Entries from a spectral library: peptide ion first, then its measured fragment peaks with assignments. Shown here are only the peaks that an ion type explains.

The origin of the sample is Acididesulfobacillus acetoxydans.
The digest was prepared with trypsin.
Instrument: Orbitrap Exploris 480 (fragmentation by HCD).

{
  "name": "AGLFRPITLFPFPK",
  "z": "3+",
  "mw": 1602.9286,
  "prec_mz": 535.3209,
  "mz_values": [244.167, 120.081, 488.289, 767.458, 681.903, 766.957, 635.358, 738.448, 226.156, 856.511, 129.067, 969.591, 838.502, 391.236, 217.135, 748.444, 147.114, 101.072, 849.487, 755.463, 129.103, 244.647, 245.130, 941.597, 545.322, 242.152, 608.369, 727.466, 321.691, 1059.633, 474.285, 318.185, 428.758],
  "intensity_values": [100, 50, 46, 40, 39, 37, 26, 18, 16, 16, 15, 15, 12, 10, 10, 9, 9, 9, 9, 9, 9, 8, 8, 7, 6, 6, 5, 5, 5, 5, 4, 4, 4],
  "annotation": ["y2", "F immonium", "y4", "y13(2+)+i", "y11(2+)", "y13(2+)", "y5", "y12(2+)", "y2-18", "b8", "b2", "b9", "b8-18", "y3", "int FP-28", "y6", "y1", "a2", "y7", "b7", "y1-18", "y4(2+)", "int FP", "a9", "b5", "b3", "y10(2+)", "a7", "b6(2+)", "y9", "int GLFR", "y5(2+)", "b8(2+)"]
}
Confidence: 99%